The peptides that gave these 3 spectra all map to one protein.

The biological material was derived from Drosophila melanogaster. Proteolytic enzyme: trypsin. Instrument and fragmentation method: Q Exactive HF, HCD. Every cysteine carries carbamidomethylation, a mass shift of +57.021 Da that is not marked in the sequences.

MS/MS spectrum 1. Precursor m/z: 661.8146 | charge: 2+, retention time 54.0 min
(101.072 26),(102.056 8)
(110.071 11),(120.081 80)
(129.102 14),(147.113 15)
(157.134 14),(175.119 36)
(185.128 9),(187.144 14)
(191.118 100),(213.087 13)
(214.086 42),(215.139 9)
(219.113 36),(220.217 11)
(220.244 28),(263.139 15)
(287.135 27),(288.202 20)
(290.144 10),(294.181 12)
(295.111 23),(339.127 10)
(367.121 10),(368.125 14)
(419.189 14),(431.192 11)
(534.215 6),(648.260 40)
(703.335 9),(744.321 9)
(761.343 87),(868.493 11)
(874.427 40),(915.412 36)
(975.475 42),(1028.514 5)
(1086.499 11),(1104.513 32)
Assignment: AFETLLNDEDR, 99%
Peaks accounted for: 191.12: a2, 761.34: y6, 120.08: Imm-F, 975.48: y8, 874.43: y7, 648.26: y5, 175.12: y1, 219.11: b2, 1104.51: y9, 187.14: TL-CO internal, 419.19: y3, 1086.50: y9-H2O, 431.19: b4-H2O, 290.14: y2, 215.14: TL internal, 744.32: y6-NH3, 102.06: Imm-E, 534.22: y4

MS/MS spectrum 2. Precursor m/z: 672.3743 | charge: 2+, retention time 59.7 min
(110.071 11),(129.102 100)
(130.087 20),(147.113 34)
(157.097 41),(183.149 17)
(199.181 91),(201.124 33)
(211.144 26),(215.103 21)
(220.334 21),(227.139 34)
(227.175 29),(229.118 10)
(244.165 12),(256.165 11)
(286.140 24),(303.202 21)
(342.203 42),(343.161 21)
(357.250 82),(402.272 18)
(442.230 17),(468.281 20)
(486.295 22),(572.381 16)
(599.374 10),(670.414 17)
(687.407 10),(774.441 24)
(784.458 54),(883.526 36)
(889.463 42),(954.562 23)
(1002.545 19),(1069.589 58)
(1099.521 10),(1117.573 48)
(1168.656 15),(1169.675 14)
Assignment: LLDIDSDGIVGVK, 99%
Peaks accounted for: 129.10: y1-H2O, 199.18: a2, 1117.57: y11, 342.20: b3, 889.46: y9, 147.11: y1, 227.18: b2, 774.44: y8, 286.14: DGI internal, 303.20: y3, 130.09: y1-NH3, 1002.55: y10, 402.27: y4, 572.38: y6, 256.17: VGV internal, 687.41: y7

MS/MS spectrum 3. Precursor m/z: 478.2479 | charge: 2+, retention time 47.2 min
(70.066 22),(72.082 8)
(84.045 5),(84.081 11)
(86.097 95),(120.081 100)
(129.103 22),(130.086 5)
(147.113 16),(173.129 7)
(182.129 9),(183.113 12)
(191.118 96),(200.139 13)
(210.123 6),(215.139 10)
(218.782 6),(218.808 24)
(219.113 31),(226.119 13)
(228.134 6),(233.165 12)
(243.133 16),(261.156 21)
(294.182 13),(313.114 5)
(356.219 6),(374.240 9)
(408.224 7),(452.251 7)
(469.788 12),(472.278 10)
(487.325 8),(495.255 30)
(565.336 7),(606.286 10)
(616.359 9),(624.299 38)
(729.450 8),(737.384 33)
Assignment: AFIESNFK, 99%
Peaks accounted for: 120.08: Imm-F, 191.12: a2, 86.10: Imm-L/I, 624.30: y5, 737.38: y6, 219.11: b2, 495.26: y4, 129.10: y1-H2O, 147.11: y1, 243.13: IE internal, 294.18: y2, 84.08: Imm-K-NH3, 215.14: IE-CO internal, 606.29: y5-H2O, 408.22: y3, 130.09: y1-NH3, 84.05: Imm-E-H2O

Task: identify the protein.
GH15296p (Scp1, Q8MSI2).

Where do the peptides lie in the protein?
AFIESNFK (104-111), LLDIDSDGIVGVK (112-124), AFETLLNDEDR (145-155).

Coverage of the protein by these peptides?
That is 32 of 189 residues, so 17%.